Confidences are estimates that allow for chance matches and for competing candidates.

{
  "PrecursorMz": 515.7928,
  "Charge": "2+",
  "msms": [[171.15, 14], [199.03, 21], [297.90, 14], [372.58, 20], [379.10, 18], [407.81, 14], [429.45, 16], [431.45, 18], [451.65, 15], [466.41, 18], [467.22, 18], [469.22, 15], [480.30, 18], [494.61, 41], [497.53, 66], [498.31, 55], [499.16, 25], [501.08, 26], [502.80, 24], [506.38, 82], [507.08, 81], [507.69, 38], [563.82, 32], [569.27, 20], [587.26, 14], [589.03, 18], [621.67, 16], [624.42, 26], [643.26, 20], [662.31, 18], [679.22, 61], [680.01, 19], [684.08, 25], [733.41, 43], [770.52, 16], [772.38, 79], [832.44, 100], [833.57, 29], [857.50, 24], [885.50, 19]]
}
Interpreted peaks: a2 171.15, b2 199.03, y9²⁺ 466.41, b5-H2O 480.30, parent-H2O²⁺ 507.08, y6 662.31, y7 733.41, y8 832.44, y8 isotope 833.57
Proposed peptide: VVVAESVAEK
Reliability: very strong, 99%
Modifications: none | Formula: C45H79N11O16 | Calculated mass: 1029.5706 Da | From protein: Uncharacterized protein (KP509_12G047400, A0A8T2TIV1) | Residues: 205-214 | Measured neutral mass: 1029.571 Da | Order taken from the database: E5-K10

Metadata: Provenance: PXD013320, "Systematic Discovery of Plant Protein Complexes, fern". This sample is of Ceratopteris richardii origin. The sample: run type: fraction series; material: frond extract; extract: native extract, size exclusion chromatography. The protein sample was treated with trypsin for digestion. MS/MS acquired on Orbitrap Fusion. Fragment m/z values are accurate only to about 0.5.